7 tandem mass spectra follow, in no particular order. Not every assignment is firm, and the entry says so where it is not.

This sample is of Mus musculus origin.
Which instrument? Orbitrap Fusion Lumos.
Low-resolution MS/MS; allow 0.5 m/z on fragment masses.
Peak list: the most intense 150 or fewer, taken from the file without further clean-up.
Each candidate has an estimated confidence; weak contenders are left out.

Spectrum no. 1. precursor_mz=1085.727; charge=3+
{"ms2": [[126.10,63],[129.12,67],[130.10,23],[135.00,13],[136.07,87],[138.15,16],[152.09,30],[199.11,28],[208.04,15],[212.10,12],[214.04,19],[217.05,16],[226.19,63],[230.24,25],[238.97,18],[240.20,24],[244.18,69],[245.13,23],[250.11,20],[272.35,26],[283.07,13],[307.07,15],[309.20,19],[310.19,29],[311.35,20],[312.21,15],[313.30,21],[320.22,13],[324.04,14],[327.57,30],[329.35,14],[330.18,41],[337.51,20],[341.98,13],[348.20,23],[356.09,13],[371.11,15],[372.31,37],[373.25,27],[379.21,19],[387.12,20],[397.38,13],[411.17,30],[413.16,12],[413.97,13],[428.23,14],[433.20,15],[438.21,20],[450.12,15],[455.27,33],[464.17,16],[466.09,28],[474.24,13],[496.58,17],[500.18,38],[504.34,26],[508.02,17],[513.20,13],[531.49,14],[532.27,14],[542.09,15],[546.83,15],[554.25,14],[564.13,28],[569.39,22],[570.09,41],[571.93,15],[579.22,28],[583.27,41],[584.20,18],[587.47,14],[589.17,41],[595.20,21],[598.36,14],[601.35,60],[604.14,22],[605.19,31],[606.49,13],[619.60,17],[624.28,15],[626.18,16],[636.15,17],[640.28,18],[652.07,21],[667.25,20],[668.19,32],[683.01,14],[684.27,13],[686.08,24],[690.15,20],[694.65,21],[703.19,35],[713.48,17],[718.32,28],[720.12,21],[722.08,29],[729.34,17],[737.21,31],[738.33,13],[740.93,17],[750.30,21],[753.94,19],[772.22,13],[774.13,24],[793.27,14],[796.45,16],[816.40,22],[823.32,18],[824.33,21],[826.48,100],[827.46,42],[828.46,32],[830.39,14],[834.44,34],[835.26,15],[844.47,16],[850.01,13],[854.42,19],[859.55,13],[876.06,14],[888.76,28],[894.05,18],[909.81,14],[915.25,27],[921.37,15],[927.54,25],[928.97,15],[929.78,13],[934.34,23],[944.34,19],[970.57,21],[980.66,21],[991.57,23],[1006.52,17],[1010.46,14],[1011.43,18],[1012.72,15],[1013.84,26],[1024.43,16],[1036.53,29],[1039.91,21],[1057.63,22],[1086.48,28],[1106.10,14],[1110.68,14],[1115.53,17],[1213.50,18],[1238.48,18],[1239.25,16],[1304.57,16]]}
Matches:
#1 KAESSESDS(ph)DS(ph)DSDSSSEEET(ph)PQTQKPK, 15%
#2 KAESSESDS(ph)DSDS(ph)DSSSEEET(ph)PQTQKPK, 10%
#3 KAESS(ph)ESDS(ph)DSDSDSSSEEET(ph)PQTQKPK, 10%
#4 KAES(ph)SESDS(ph)DSDSDSSSEEET(ph)PQTQKPK, 5%
These differ only in where the modification sits.
Observed mass: 3254.159 Da
Fragment matches under the best match: y1-H2O (129.12) | y2-H2O (226.19) | y2 (244.18) | y3 (372.31) | y8-H3PO4^2 (455.27) | y4 (500.18) | y5 (601.35) | y6 (729.34) | y7 (826.48) | y7 isotope (827.46) | b8 (834.44) | b8 isotope (835.26) | b15^2 (844.47) | b19-H3PO4^2 (1011.43)

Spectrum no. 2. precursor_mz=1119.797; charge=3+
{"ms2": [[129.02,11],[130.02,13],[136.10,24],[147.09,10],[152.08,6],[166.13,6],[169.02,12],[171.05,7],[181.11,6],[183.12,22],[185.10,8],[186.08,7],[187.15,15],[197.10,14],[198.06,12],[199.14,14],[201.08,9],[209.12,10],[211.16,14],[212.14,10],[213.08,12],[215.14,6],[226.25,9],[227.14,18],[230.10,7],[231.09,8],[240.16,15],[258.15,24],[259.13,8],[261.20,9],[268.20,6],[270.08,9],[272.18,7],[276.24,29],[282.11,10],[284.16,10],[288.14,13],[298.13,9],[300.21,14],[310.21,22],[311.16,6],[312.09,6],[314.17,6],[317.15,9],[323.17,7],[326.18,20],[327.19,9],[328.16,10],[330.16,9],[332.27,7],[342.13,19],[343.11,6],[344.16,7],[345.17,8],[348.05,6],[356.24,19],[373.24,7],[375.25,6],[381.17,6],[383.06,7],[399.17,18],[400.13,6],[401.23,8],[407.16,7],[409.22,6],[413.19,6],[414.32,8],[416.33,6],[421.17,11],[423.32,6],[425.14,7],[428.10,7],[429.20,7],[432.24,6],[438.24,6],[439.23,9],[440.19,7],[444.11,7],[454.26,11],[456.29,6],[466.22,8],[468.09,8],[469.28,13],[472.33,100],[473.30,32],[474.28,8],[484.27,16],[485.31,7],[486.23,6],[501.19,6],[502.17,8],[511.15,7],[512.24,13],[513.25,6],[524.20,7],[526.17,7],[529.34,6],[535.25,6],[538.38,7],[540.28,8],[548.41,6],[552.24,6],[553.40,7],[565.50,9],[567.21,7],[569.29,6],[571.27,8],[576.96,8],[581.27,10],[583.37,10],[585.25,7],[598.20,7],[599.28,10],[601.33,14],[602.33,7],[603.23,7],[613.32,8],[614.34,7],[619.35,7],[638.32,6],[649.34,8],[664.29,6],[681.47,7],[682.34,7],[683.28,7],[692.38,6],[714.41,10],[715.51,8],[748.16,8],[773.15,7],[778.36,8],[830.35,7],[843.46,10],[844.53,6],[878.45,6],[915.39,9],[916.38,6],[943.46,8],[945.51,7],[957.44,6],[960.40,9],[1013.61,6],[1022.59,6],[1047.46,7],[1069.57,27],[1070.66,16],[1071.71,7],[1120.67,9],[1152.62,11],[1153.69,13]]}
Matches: no peptide assigned
Observed mass: 3356.369 Da

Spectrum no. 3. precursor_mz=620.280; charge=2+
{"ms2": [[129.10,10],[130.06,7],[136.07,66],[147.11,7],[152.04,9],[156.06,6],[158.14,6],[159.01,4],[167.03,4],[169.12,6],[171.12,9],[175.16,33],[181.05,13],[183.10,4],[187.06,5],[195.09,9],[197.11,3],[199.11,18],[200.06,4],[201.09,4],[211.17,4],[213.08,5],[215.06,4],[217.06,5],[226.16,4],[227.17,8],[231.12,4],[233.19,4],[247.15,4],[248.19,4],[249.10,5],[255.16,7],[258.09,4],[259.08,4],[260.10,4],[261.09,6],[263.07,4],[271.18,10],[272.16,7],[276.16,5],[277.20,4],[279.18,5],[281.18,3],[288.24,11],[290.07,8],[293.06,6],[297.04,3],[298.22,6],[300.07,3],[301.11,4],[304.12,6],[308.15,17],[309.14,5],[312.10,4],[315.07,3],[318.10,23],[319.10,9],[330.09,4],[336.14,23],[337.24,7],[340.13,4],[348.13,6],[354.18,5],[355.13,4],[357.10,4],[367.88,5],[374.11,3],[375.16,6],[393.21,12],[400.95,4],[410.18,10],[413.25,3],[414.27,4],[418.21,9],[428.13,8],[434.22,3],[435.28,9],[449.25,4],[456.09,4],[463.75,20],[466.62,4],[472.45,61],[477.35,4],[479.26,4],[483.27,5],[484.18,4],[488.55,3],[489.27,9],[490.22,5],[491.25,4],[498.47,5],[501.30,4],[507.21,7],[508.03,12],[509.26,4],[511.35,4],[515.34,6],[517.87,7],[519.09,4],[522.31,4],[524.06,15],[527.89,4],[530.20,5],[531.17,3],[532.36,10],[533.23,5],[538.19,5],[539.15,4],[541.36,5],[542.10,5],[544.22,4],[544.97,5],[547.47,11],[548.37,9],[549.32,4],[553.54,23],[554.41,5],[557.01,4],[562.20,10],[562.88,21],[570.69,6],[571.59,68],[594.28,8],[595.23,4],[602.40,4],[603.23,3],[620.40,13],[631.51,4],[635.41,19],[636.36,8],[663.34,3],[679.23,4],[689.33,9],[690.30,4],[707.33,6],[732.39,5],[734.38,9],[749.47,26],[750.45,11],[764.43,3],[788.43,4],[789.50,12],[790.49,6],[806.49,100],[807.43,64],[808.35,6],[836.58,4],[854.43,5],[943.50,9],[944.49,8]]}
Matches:
#1 (ac)-SS(ph)HGNSLFLR, 70%
#2 (ac)-S(ph)SHGNSLFLR, 30%
These differ only in where the modification sits.
Observed mass: 1238.545 Da
Fragment matches under the best match: y1-NH3 (158.14) | y1 (175.16) | b2-H3PO4 (199.11) | y2-NH3 (271.18) | y2 (288.24) | b2 (297.04) | b3-H3PO4 (336.14) | b4-H3PO4 (393.21) | b3 (434.22) | y3 (435.28) | y8^2 (472.45) | b5-H3PO4 (507.21) | y4 (548.37) | y4 isotope (549.32) | precursor-H3PO4^2 (571.59) | b6-H3PO4 (594.28) | b6-H3PO4 isotope (595.23) | y5 (635.41) | y5 isotope (636.36) | b7-H3PO4 (707.33) | y6 (749.47) | y6 isotope (750.45) | y7-NH3 (789.50) | y7-NH3 isotope (790.49) | y7 (806.49) | y7 isotope (807.43) | b8-H3PO4 (854.43) | y8 (943.50)

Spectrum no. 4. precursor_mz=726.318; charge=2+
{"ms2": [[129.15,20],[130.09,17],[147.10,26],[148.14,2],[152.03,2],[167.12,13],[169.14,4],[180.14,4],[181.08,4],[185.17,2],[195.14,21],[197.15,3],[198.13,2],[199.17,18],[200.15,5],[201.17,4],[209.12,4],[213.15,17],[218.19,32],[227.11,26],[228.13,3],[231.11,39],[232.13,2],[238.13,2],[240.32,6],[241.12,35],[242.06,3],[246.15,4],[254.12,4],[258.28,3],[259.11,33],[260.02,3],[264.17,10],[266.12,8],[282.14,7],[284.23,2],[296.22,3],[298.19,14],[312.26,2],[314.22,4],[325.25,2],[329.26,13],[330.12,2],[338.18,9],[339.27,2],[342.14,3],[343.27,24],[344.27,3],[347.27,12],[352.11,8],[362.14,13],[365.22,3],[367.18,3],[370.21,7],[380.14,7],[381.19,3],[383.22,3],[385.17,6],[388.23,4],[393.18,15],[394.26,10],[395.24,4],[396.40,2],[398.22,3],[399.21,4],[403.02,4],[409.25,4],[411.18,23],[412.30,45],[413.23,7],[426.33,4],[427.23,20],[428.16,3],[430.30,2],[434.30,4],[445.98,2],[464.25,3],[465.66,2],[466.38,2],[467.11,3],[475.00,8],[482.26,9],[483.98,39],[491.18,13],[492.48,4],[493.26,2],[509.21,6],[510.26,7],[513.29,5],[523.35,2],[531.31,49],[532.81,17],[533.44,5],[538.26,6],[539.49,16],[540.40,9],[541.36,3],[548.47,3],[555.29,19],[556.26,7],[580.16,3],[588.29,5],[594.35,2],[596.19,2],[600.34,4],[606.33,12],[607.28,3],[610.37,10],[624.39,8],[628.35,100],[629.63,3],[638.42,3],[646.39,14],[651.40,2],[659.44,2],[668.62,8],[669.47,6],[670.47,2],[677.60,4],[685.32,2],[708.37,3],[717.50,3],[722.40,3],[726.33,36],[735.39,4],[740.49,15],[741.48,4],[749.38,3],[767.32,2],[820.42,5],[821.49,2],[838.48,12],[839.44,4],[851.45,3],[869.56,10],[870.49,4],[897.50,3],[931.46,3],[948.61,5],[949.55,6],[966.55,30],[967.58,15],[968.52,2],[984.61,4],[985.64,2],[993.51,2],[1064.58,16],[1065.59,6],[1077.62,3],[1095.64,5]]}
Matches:
#1 EEEPEAEKS(ph)PVK, 99%
Intensity explained: 32%
Observed mass: 1450.621 Da
Fragment matches: y1-H2O (129.15) | y1 (147.10) | a2 (231.11) | b2-H2O (241.12) | y2 (246.15) | b2 (259.11) | y3 (343.27) | b3-H2O (370.21) | b3 (388.23) | y4-H3PO4 (412.30) | y4-H3PO4 isotope (413.23) | b4-H2O (467.11) | y9-H3PO4^2 (483.98) | y4 (510.26) | y9^2 (532.81) | b5-H2O (596.19) | y5 (638.42) | b6 (685.32) | y7-H3PO4 (740.49) | y7-H3PO4 isotope (741.48) | y6-H2O (749.38) | y6 (767.32) | y7-H2O (820.42) | y7 (838.48) | y7 isotope (839.44) | y8-H3PO4 (869.56) | y8-H3PO4 isotope (870.49) | y9-H3PO4 (966.55) | y9 (1064.58) | y9 isotope (1065.59) | y10-H3PO4 (1095.64)

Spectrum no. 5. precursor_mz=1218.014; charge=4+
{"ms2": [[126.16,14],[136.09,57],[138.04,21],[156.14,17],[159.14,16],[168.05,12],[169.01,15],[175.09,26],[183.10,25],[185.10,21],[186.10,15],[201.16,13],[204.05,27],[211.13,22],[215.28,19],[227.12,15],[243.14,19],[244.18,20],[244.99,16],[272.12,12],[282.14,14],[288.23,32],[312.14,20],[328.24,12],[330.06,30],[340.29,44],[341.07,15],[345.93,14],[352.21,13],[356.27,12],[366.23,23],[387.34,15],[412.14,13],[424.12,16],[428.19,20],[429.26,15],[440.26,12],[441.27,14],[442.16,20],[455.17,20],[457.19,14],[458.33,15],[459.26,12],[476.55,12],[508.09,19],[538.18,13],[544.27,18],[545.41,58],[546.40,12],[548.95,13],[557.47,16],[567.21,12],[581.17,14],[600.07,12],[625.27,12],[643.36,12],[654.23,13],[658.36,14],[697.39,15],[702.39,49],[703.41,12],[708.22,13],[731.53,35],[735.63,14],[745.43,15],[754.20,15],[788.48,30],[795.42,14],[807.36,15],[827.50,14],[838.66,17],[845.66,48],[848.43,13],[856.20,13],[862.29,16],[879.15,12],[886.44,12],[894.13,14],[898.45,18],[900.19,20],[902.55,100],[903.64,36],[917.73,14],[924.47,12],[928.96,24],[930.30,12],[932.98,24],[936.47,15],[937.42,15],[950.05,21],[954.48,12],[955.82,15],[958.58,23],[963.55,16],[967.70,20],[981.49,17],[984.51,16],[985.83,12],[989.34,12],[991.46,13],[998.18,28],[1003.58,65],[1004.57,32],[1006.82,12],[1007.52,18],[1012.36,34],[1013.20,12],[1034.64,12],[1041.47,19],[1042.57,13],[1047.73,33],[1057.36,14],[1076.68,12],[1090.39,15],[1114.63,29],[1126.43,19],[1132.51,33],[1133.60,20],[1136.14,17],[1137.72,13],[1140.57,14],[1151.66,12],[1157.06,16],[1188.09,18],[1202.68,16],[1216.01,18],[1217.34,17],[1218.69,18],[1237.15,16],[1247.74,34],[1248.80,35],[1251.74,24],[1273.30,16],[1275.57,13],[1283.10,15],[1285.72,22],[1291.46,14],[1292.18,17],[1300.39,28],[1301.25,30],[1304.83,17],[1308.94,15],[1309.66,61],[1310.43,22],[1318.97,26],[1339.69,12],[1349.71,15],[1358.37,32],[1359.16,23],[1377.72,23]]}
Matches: unidentified
Observed mass: 4868.027 Da

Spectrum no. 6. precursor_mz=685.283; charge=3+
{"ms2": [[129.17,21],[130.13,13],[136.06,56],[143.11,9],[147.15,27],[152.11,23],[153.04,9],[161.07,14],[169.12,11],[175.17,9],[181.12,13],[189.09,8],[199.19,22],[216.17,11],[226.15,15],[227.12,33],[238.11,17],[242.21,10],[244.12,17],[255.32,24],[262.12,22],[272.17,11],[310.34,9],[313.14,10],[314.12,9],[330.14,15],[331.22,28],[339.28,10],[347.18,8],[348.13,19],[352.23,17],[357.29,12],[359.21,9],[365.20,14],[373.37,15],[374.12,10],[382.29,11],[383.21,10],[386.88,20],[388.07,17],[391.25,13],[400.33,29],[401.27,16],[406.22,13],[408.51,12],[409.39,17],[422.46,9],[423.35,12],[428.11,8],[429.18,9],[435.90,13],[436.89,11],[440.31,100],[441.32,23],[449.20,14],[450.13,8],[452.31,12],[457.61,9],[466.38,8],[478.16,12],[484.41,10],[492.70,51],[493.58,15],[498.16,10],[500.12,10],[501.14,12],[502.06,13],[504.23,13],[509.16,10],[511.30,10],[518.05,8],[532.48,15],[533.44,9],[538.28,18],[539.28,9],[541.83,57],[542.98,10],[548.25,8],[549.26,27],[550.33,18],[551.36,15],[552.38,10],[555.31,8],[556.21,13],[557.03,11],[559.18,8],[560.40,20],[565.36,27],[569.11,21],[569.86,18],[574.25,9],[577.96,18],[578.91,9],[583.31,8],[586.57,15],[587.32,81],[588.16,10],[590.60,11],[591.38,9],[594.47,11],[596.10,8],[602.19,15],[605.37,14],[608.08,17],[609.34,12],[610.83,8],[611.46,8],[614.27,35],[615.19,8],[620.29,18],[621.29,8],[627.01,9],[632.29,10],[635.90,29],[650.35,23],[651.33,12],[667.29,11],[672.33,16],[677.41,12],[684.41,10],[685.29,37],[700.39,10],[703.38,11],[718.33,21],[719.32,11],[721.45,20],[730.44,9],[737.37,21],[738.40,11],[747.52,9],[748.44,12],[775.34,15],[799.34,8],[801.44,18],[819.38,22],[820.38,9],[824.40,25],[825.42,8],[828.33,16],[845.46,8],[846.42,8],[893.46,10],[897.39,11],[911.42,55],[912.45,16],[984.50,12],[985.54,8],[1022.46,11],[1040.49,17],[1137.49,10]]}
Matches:
#1 SRLT(ph)PT(ph)TPESSSTGTEDK, 50%
#2 SRLT(ph)PTT(ph)PESSSTGTEDK, 40%
These differ only in where the modification sits.
Observed mass: 2052.827 Da
Fragment matches under the best match: y1-H2O (129.17) | y1 (147.15) | a2 (216.17) | b2-H2O (226.15) | b2-NH3 (227.12) | b2 or y2-H2O (244.12) | y2 (262.12) | b3-H2O (339.28) | b3 (357.29) | y3 (391.25) | b4-H3PO4 (440.31) | b4-H3PO4 isotope (441.32) | b4 (538.28) | y5 (549.26) | y6-H2O (632.29) | y6 (650.35) | y6 isotope (651.33) | b6-H3PO4 (718.33) | y7 (737.37) | y7 isotope (738.40) | b6-NH3 (799.34) | b7-H3PO4 (819.38) | b7-H3PO4 isotope (820.38) | y8 (824.40) | y8 isotope (825.42) | y9 (911.42) | y9 isotope (912.45) | y10 (1040.49) | y11 (1137.49)

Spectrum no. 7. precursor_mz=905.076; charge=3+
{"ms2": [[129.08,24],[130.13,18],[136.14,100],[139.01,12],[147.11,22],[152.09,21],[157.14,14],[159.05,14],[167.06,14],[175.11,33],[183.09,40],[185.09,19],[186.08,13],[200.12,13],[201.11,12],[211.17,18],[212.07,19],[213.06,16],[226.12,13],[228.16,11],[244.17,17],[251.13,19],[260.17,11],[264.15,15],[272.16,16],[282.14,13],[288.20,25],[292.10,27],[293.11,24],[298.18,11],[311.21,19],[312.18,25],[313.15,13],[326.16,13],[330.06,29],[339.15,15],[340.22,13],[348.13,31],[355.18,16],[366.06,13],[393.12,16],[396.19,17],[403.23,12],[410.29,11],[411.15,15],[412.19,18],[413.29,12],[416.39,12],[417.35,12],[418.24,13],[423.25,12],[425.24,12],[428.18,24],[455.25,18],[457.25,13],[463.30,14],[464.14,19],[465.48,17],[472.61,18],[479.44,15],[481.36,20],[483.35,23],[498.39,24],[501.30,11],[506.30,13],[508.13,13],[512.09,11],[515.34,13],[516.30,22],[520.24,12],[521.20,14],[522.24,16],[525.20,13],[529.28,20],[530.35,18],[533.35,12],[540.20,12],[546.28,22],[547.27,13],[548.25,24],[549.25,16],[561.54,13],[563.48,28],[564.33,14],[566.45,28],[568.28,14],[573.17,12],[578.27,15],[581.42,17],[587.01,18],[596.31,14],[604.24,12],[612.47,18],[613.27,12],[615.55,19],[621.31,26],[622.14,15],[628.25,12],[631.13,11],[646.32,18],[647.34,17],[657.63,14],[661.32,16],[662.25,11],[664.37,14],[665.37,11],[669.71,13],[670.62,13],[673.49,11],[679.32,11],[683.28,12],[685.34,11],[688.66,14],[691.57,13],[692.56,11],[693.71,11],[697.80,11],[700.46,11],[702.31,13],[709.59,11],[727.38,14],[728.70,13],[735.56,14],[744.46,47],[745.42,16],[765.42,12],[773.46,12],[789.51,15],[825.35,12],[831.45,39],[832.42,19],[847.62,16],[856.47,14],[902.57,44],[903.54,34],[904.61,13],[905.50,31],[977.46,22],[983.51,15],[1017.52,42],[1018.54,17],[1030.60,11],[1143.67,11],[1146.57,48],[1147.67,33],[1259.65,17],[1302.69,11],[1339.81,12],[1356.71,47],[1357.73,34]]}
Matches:
#1 ERS(ph)KT(ph)PPSNLSPIEDASPTEELR, 45%
#2 ERSKT(ph)PPS(ph)NLSPIEDASPTEELR, 20%
#3 ERS(ph)KTPPS(ph)NLSPIEDASPTEELR, 20%
#4 ERSKT(ph)PPSNLS(ph)PIEDASPTEELR, 5%
These differ only in where the modification sits.
Observed mass: 2712.206 Da
Fragment matches under the best match: y1-H2O (157.14) | y1 (175.11) | y2 (288.20) | b3-H3PO4 (355.18) | y3 (417.35) | a3 (425.24) | b4-H3PO4 (483.35) | y4-NH3 (529.28) | y4 (546.28) | b10-H3PO4^2 (587.01) | y5 (647.34) | b13-H3PO4^2 (735.56) | y6 (744.46) | y6 isotope (745.42) | y7 (831.45) | y7 isotope (832.42) | y8 (902.57) | y9 (1017.52) | y9 isotope (1018.54) | y10 (1146.57) | y10 isotope (1147.67) | y11 or b11-H3PO4 (1259.65) | y12 (1356.71) | y12 isotope (1357.73)